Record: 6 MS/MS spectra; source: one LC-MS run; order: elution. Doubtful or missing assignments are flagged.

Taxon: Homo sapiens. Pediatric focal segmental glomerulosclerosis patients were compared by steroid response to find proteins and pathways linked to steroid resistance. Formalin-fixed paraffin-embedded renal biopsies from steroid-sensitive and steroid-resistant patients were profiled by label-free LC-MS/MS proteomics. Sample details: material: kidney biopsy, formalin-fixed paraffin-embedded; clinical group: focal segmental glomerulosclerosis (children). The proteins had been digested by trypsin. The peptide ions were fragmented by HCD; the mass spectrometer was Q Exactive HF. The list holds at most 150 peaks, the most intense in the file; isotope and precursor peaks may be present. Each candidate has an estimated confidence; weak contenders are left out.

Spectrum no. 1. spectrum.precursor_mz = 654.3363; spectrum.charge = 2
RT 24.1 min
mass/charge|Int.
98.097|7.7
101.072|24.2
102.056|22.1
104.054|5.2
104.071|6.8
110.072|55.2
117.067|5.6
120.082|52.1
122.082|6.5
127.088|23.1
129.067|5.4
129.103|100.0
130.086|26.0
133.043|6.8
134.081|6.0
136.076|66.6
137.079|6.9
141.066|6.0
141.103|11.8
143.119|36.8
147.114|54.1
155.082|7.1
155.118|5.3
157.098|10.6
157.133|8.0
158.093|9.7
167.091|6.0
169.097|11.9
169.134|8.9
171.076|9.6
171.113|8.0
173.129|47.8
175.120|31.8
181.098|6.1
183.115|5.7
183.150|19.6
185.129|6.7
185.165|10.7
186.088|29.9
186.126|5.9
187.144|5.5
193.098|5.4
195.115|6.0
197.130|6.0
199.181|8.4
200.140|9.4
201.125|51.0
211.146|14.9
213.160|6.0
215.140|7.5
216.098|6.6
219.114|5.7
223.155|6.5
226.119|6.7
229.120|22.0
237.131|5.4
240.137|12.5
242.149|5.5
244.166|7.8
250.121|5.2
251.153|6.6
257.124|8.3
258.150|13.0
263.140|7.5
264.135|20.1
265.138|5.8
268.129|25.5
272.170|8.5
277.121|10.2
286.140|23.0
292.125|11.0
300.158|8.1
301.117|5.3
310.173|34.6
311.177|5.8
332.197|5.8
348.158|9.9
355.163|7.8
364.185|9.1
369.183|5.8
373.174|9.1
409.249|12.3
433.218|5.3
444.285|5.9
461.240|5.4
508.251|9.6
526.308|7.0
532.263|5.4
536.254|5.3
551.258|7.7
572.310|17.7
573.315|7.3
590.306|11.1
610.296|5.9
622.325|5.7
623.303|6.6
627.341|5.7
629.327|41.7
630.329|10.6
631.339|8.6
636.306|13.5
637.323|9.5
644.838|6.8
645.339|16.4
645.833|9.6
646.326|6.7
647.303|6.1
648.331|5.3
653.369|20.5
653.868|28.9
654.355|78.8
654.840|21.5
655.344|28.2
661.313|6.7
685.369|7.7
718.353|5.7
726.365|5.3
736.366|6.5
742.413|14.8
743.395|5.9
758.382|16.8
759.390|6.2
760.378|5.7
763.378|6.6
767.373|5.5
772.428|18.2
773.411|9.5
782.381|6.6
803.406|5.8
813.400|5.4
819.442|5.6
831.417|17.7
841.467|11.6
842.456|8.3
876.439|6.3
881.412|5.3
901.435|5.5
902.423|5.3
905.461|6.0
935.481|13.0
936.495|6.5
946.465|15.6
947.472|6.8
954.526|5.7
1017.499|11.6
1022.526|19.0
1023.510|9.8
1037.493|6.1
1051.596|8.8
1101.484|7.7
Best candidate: K(+27.99)ESYSIYVYK
Match probability: 0.75
Other possibilities: (+27.99)-KESYSIYVYK, probability 0.15
The doubt is over which residue is modified.
Ion assignments (best match):
Imm-E: 102.06
a1: 129.10
y1-NH3: 130.09
Imm-Y: 136.08
Imm-Y M+1: 137.08
y1: 147.11
a2: 258.15
b2-H2O: 268.13
b2: 286.14
y2: 310.17
y2 M+1: 311.18
b3-H2O: 355.16
b3: 373.17
y3: 409.25
y4: 572.31
y4 M+1: 573.32
b6-H2O: 718.35
b6: 736.37
y6: 772.43
b7-H2O: 881.41
y7: 935.48
y8: 1022.53

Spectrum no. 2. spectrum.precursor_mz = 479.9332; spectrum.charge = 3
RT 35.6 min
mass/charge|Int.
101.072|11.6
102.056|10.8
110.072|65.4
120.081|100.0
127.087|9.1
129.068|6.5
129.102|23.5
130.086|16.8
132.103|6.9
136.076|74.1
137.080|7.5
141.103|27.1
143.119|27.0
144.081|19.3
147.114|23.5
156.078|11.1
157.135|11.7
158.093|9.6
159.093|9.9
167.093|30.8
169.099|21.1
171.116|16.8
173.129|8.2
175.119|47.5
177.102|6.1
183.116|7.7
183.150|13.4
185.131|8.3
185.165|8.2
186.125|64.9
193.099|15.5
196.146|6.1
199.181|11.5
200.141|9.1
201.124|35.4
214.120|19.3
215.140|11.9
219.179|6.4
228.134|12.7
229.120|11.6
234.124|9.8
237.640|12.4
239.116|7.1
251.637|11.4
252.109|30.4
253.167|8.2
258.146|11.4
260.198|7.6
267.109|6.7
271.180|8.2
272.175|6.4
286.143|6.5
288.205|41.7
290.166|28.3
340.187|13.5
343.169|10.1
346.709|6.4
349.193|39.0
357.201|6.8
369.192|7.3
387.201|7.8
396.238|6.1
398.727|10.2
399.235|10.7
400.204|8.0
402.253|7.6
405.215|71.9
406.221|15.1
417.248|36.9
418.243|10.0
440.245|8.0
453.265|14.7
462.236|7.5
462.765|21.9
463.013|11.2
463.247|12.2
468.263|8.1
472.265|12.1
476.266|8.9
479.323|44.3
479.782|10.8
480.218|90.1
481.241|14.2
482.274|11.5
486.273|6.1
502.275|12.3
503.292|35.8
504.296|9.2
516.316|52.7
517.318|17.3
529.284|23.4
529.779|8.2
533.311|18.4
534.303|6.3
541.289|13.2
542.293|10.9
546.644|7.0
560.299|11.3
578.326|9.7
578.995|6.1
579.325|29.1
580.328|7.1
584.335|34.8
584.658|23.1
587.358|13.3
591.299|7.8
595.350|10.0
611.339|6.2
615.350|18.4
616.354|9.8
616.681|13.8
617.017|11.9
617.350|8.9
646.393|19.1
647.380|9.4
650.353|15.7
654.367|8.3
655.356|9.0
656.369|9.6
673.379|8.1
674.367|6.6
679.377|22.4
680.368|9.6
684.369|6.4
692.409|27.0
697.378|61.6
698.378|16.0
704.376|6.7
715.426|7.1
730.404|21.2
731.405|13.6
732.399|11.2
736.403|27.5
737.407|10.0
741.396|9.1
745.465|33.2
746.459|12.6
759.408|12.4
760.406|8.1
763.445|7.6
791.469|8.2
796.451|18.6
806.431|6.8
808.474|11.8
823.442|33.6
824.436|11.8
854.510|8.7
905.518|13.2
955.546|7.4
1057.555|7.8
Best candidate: K(+14.02)DFPLSGYVELR
Match probability: 0.70
Other possibilities: KD(+14.02)FPLSGYVELR, probability 0.20
The doubt is over which residue is modified.
Protein's organism: Homo sapiens
Ion assignments (best match):
Imm-E: 102.06
Imm-F: 120.08
Imm-Y: 136.08
Imm-Y M+1: 137.08
y1-NH3: 158.09
y1: 175.12
b4(2+): 251.64
b2: 258.15
y2-NH3: 271.18
y2: 288.21
y5(2+): 340.19
b3-H2O: 387.20
y3-H2O: 399.24
b3: 405.22
b3 M+1: 406.22
y3: 417.25
b4: 502.28
y4: 516.32
y4 M+1: 517.32
a5: 587.36
b5: 615.35
b5 M+1: 616.35
y5: 679.38
b6-H2O: 684.37
y6: 736.40
y6 M+1: 737.41
b7-H2O: 741.40
b7: 759.41
b7 M+1: 760.41
y7: 823.44

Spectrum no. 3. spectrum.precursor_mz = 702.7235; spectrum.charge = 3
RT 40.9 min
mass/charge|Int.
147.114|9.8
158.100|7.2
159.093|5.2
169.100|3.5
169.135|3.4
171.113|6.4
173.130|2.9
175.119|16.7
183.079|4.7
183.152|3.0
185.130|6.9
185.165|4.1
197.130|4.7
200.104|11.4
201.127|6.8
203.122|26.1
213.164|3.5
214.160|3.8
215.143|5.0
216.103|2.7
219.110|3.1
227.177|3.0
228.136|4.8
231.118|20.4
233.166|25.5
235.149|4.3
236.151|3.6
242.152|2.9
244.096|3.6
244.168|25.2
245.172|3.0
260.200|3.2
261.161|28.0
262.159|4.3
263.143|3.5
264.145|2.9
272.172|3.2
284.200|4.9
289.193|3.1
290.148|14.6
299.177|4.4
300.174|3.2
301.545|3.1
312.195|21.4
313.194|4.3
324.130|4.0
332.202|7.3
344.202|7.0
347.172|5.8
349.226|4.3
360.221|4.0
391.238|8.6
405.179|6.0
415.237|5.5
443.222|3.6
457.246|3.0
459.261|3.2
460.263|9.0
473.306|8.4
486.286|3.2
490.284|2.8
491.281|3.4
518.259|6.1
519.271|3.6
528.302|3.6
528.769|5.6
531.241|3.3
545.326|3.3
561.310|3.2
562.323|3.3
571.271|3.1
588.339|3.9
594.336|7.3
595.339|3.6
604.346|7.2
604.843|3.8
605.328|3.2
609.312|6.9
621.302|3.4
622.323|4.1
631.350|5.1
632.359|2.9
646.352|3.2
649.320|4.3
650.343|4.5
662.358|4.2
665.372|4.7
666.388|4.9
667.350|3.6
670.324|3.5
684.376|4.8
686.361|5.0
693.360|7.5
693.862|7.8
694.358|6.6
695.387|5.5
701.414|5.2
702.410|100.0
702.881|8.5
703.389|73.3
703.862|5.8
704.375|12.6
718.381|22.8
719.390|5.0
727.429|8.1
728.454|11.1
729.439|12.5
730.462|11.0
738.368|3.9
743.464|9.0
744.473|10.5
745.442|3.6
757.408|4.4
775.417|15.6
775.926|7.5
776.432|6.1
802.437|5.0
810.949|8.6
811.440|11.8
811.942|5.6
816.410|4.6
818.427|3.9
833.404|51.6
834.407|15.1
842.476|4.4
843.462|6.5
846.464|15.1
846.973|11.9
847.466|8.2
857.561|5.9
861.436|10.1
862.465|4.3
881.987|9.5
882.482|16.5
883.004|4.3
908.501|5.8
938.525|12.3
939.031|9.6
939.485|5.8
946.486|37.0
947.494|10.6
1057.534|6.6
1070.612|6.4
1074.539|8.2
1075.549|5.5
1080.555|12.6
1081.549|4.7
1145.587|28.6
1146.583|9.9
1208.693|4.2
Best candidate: unassigned

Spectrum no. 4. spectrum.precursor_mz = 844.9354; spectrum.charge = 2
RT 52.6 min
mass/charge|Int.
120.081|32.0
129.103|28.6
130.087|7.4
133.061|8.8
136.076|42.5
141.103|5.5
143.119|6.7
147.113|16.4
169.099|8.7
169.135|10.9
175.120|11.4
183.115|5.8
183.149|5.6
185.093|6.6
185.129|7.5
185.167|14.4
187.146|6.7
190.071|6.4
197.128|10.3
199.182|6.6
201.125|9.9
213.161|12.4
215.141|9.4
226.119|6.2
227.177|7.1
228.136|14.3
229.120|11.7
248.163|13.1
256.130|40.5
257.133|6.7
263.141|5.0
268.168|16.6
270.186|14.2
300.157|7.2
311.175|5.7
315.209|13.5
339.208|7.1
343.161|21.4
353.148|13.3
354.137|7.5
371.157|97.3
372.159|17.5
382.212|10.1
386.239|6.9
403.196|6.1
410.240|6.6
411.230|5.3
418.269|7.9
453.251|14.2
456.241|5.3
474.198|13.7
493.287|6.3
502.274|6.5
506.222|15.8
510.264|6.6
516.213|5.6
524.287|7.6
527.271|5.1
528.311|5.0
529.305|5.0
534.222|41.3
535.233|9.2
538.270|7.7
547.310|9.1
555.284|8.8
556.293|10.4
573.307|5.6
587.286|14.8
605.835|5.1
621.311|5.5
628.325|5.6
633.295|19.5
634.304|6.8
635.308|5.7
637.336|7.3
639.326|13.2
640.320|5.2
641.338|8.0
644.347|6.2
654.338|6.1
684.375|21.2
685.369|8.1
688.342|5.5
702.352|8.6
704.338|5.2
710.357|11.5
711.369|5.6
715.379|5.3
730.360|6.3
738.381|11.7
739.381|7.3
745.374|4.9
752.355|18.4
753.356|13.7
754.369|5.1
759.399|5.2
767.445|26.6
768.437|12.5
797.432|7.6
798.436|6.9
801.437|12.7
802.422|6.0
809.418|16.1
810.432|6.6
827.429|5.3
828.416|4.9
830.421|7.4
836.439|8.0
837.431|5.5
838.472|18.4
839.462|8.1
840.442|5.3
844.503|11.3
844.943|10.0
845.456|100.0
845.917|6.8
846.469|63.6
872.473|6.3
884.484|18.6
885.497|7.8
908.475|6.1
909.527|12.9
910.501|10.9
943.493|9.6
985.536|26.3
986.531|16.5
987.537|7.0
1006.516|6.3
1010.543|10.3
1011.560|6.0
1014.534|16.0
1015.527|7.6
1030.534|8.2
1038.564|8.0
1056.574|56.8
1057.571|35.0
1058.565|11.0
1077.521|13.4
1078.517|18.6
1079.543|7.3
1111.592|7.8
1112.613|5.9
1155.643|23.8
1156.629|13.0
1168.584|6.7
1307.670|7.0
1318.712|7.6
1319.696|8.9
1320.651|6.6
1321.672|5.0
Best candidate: (+27.99)-NLDYVATSIHEAVTK
Match probability: 0.85
Other possibilities: another sequence or form, probability 0.15
Chemical formula: C74H117N19O26 | Protein's organism: Homo sapiens
Ion assignments:
y1-H2O: 129.10
y1-NH3: 130.09
Imm-Y: 136.08
y1: 147.11
a2: 228.14
y2: 248.16
b2: 256.13
b2 M+1: 257.13
int(EAV): 300.16
a3: 343.16
b3-H2O: 353.15
b3: 371.16
b3 M+1: 372.16
y4: 418.27
b4-H2O: 516.21
y5-H2O: 529.31
b4: 534.22
y5: 547.31
b5: 633.30
b5 M+1: 634.30
b5 M+2: 635.31
y6: 684.38
b6: 704.34
y8: 884.48
y9: 985.54
y9 M+1: 986.53
y9 M+2: 987.54
y10-H2O: 1038.56
y10: 1056.57
y10 M+1: 1057.57
y10 M+2: 1058.57
y11: 1155.64
y12: 1318.71

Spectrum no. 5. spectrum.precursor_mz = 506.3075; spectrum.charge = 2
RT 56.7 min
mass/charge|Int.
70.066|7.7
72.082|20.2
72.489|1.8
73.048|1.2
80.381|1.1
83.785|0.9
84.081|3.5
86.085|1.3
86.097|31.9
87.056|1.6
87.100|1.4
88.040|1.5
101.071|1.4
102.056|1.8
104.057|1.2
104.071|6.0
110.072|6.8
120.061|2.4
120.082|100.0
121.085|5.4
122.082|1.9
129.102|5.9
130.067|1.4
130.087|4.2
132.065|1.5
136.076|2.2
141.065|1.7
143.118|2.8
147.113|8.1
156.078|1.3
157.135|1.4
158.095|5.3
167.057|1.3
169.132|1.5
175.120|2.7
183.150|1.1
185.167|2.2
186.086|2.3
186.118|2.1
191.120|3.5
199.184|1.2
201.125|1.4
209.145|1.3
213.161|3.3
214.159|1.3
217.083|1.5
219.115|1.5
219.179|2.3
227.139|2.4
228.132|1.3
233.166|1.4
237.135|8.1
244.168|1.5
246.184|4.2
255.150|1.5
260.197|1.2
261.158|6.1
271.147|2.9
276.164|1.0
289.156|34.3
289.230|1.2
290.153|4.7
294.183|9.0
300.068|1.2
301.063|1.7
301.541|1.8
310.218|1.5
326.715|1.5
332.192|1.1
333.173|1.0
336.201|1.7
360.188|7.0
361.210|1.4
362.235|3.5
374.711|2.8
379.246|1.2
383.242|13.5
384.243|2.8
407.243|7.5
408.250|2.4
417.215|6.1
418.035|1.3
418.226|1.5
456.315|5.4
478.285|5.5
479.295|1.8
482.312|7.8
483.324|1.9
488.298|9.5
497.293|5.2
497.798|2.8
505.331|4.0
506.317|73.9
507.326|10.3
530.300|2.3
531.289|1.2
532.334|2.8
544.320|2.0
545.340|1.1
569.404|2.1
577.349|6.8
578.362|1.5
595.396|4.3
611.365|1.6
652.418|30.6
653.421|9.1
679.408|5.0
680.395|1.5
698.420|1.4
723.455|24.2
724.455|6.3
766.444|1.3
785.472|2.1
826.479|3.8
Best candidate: (+27.99)-LFAGLVHVK
Match probability: 0.85
Other possibilities: another sequence or form, probability 0.15
Chemical formula: C49H78N12O11 | Protein's organism: Homo sapiens
Ion assignments:
Imm-V: 72.08
Imm-K-NH3: 84.08
Imm-L/I: 86.10
Imm-L/I M+1: 87.10
Imm-H: 110.07
Imm-F: 120.08
Imm-F M+1: 121.09
y1-H2O: 129.10
y1-NH3: 130.09
y1: 147.11
int(LV-CO): 185.17
int(FA-CO): 191.12
int(LV): 213.16
int(FA): 219.12
int(VH): 237.14
y2: 246.18
a2: 261.16
b2-H2O: 271.15
b2: 289.16
y6(2+): 326.72
b3: 360.19
y7(2+): 362.24
b7-H2O(2+): 374.71
y3: 383.24
y3 M+1: 384.24
int(GLVH): 407.24
int(GLVH) M+1: 408.25
b4: 417.22
y4: 482.31
b5: 530.30
y5-NH3: 578.36
y5: 595.40
b6-H2O: 611.37
y6: 652.42
y6 M+1: 653.42
y7: 723.46
y7 M+1: 724.46

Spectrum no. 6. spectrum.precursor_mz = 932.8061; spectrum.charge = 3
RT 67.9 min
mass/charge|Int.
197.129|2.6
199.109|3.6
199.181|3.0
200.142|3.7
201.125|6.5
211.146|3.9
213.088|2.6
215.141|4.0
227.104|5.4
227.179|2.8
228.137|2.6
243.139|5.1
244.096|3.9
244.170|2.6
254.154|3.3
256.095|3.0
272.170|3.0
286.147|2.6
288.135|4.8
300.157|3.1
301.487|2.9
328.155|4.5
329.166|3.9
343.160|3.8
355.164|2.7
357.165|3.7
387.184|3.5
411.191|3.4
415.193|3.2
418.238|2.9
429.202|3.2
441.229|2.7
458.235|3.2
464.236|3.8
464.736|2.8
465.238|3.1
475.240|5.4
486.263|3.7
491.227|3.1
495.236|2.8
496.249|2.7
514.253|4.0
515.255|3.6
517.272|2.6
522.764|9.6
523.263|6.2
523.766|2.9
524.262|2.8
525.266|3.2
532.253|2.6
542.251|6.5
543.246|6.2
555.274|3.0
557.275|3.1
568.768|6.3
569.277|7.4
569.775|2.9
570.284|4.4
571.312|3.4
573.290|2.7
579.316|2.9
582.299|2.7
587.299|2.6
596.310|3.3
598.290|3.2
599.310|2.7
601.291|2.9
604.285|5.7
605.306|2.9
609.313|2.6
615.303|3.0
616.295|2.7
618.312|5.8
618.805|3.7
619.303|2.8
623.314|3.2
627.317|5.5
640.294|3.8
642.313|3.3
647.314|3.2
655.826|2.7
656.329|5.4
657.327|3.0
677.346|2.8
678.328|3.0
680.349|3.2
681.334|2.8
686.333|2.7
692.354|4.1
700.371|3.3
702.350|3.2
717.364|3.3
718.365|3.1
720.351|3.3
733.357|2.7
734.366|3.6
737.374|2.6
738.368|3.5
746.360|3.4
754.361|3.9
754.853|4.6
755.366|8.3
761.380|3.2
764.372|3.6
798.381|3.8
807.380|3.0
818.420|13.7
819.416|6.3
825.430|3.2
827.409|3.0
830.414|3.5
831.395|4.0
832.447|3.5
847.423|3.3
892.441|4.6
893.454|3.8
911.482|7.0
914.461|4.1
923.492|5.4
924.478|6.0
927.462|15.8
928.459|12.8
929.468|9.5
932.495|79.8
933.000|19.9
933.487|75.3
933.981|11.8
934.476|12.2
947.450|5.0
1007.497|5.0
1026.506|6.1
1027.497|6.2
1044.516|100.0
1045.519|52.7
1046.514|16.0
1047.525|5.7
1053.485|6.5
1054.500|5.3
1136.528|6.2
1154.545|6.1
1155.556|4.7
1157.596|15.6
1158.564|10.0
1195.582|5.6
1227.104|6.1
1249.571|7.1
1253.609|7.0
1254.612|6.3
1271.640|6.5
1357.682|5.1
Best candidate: FPH(+57.02)LQNC(+57.02)VTVGESLLPETLENWR
Match probability: 0.50
Other possibilities: (+57.02)-FPHLQNC(+57.02)VTVGESLLPETLENWR, probability 0.20; another sequence or form, probability 0.30
The doubt is over which residue is modified.
Ion assignments (best match):
int(TL-H2O): 197.13
int(PE-CO): 199.11
int(VT): 201.13
int(LP): 211.15
int(TL): 215.14
int(PE): 227.10
int(EN): 244.10
y3: 475.24
y8-NH3(2+): 514.25
y8(2+): 522.76
y8(2+) M+1: 523.26
y8(2+) M+2: 523.77
y8(2+) M+3: 524.26
b9-H2O(2+): 568.77
y4: 604.29
b10-H2O(2+): 618.31
b10-NH3(2+): 618.81
b10-NH3(2+) M+1: 619.30
b10(2+): 627.32
b11-NH3(2+): 647.31
b11(2+): 655.83
b5: 680.35
y5: 717.36
b12(2+): 720.35
b13-H2O(2+): 754.85
y6: 818.42
y6 M+1: 819.42
y7: 947.45
y8-H2O: 1026.51
y8-NH3: 1027.50
y8: 1044.52
y8 M+1: 1045.52
y8 M+2: 1046.51
y8 M+3: 1047.53
b8: 1053.49
b9-H2O: 1136.53
b9: 1154.55
b9 M+1: 1155.56
y9: 1157.60
b10: 1253.61
b10 M+1: 1254.61